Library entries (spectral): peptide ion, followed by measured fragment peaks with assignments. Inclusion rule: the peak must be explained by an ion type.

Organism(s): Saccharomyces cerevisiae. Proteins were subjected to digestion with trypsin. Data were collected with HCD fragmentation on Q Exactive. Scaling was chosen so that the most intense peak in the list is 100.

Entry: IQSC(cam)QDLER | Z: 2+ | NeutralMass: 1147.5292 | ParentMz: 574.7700
84.045 4 <immonium E-H2O> / 86.097 100 <immonium L/I> /
175.120 7 <y1+> / 225.123 6 <b2-NH3+> /
242.150 9 <b2+> / 417.244 6 <y3+> /
509.222 6 <y8-H2O++> / 532.267 4 <y4+> /
820.364 4 <y6+> / 907.389 31 <y7+>
//
Reliability: 99%